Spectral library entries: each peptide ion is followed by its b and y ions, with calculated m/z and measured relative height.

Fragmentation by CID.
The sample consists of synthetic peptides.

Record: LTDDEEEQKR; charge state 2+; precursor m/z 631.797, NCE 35
- 575.255   100.0 = y9++
- 524.731   70.0 = y8++
- 467.217   50.0 = y7++
- 1048.454   44.0 = y8
- 818.400   41.0 = y6
- 689.358   36.0 = y5
- 431.272   26.0 = y3
- 560.315   26.0 = y4
- 409.704   19.0 = y6++
- 933.427   17.0 = y7
- 445.193   15.0 = b4
- 1088.474   12.0 = b9
- 574.235   10.0 = b5
- 303.214   9.0 = y2
- 544.741   6.0 = b9++
- 832.321   6.0 = b7
- 215.139   5.0 = b2
- 960.379   5.0 = b8
- 1149.502   5.0 = y9
- 330.166   4.0 = b3
- 345.182   3.0 = y5++
- 703.278   2.0 = b6

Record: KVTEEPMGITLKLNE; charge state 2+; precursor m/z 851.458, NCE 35
- 777.932   100.0 = b14++
- 720.910   34.4 = b13++
- 1115.613   33.3 = y10
- 787.411   29.0 = y14++
- 985.502   28.0 = b9
- 1199.634   20.4 = b11
- 717.414   19.4 = y6
- 587.304   18.3 = b5
- 1244.656   14.0 = y11
- 815.397   10.8 = b7
- 1086.550   9.7 = b10
- 1474.746   9.7 = y13
- 503.282   8.6 = y4
- 737.877   8.6 = y13++
- 1327.729   8.6 = b12
- 664.368   7.5 = b12++
- 830.498   7.5 = y7
- 887.520   7.5 = y8
- 458.261   6.5 = b4
- 687.353   6.5 = y12++
- 1573.814   6.5 = y14
- 558.310   5.4 = y10++
- 616.366   5.4 = y5
- 622.831   5.4 = y11++
- 1373.698   5.4 = y12
- 684.356   4.3 = b6
- 509.784   3.2 = y9++
- 600.321   3.2 = b11++
- 872.418   3.2 = b8
- 1018.560   3.2 = y9
- 329.218   2.1 = b3
- 375.187   2.1 = y3
- 444.263   2.1 = y8++
- 1440.813   2.1 = b13
- 493.255   1.1 = b9++
- 543.779   1.1 = b10++

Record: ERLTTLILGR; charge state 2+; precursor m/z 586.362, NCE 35
- 521.840   100.0 = y9++
- 886.572   28.0 = y8
- 827.499   14.0 = b7
- 773.488   12.0 = y7
- 997.604   12.0 = b9
- 940.583   10.0 = b8
- 345.224   9.0 = y3
- 571.393   9.0 = y5
- 672.440   9.0 = y6
- 458.309   8.0 = y4
- 286.151   7.0 = b2
- 714.414   7.0 = b6
- 175.119   3.0 = y1
- 232.140   3.0 = y2
- 499.306   3.0 = b9++
- 500.283   3.0 = b4
- 414.253   1.0 = b7++
- 601.330   1.0 = b5

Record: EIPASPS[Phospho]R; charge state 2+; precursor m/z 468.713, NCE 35
- 347.650   100.0 = y6++
- 411.224   37.0 = b4
- 694.292   36.0 = y6
- 299.123   23.0 = y5++
- 439.170   20.0 = y3
- 243.134   14.0 = b2
- 175.119   8.0 = y1
- 526.202   7.0 = y4
- 762.307   7.0 = b7
- 597.239   5.0 = y5
- 404.192   4.0 = y7++
- 342.117   2.0 = y2
- 595.309   2.0 = b6
- 340.187   1.0 = b3
- 498.256   1.0 = b5
- 807.376   1.0 = y7

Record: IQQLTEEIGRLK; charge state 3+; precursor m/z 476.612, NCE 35
- 593.843   100.0 = y10++
- 657.872   18.0 = y11++
- 242.150   9.0 = b2
- 529.814   8.0 = y9++
- 584.340   6.0 = b5
- 293.705   2.0 = y5++
- 370.208   2.0 = b3
- 358.227   1.0 = y6++
- 641.362   1.0 = b11++
- 715.446   1.0 = y6

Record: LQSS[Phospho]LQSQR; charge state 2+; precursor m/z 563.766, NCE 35
- 885.383   100.0 = y7
- 390.210   73.0 = y3
- 242.150   52.0 = b2
- 518.268   44.0 = y4
- 507.224   21.0 = y8++
- 737.323   21.0 = b6
- 798.351   15.0 = y6
- 175.119   13.0 = y1
- 631.352   13.0 = y5
- 952.414   13.0 = b8
- 329.182   12.0 = b3
- 303.178   8.0 = y2
- 443.195   5.0 = y7++
- 824.355   3.0 = b7
- 496.180   2.0 = b4
- 609.264   2.0 = b5
- 316.180   1.0 = y5++

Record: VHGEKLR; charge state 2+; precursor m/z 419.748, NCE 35
- 602.362   100.0 = y5
- 370.214   86.0 = y6++
- 237.135   48.0 = b2
- 545.341   4.0 = y4
- 175.119   3.0 = y1
- 294.156   3.0 = b3
- 288.203   2.0 = y2
- 664.378   2.0 = b6
- 739.421   1.0 = y6

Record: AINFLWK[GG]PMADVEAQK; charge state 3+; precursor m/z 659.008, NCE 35
- 494.742   100.0 = y9++
- 895.948   54.0 = y14++
- 988.477   53.0 = y9
- 708.851   51.0 = y11++
- 765.393   50.0 = y12++
- 615.811   46.0 = y10++
- 987.541   32.0 = b7
- 838.927   29.0 = y13++
- 745.403   28.0 = b6
- 559.324   23.0 = b5
- 760.384   19.0 = y7
- 689.346   18.0 = y6
- 542.801   16.0 = b8++
- 446.240   15.0 = b4
- 574.320   7.0 = y5
- 299.171   6.0 = b3
- 643.839   6.0 = b10++
- 475.251   5.0 = y4
- 891.424   5.0 = y8
- 608.321   4.0 = b9++
- 701.353   4.0 = b11++
- 750.887   4.0 = b12++
- 914.956   4.0 = b15++
- 346.208   2.0 = y3
- 815.408   2.0 = b13++
- 850.927   2.0 = b14++
- 345.177   1.0 = y6++
- 380.695   1.0 = y7++

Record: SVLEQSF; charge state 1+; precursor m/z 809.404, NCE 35
- 644.325   100.0 = b6
- 557.293   57.0 = b5
- 623.304   48.0 = y5
- 381.177   25.0 = y3
- 429.234   20.0 = b4
- 510.219   15.0 = y4
- 300.192   10.0 = b3
- 253.118   3.0 = y2

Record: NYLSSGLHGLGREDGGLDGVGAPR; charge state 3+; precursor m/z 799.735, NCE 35
- 1004.004   100.0 = y21++
- 763.390   47.0 = y16++
- 1060.546   41.0 = y22++
- 750.365   38.0 = b14++
- 898.474   35.0 = y10
- 960.488   34.0 = y20++
- 556.320   33.0 = y6
- 831.919   33.0 = y17++
- 921.442   30.0 = b18++
- 916.972   28.0 = y19++
- 678.337   18.0 = y14++
- 778.876   18.0 = b15++
- 391.198   11.0 = b3
- 872.426   11.0 = b8
- 888.461   10.0 = y18++
- 735.367   9.0 = b7
- 671.347   8.0 = y7
- 784.431   8.0 = y8
- 863.929   8.0 = b17++
- 1013.501   7.0 = y11
- 1042.532   7.0 = b10
- 250.153   6.0 = y5++
- 278.114   6.0 = b2
- 628.331   6.0 = b12++
- 999.487   6.0 = b20++
- 649.826   5.0 = y13++
- 1063.517   5.0 = b22++
- 692.852   4.0 = b13++
- 1112.043   4.0 = b23++
- 392.719   3.0 = y8++
- 841.453   3.0 = y9
- 929.448   3.0 = b9
- 1027.998   3.0 = b21++
- 1099.553   3.0 = b11
- 1142.544   3.0 = y12
- 400.230   2.0 = y4
- 478.230   2.0 = b4
- 499.299   2.0 = y5
- 550.280   2.0 = b11++
- 565.262   2.0 = b5
- 571.775   2.0 = y12++
- 622.283   2.0 = b6
- 949.953   2.0 = b19++
- 343.209   1.0 = y3
- 1298.645   1.0 = y13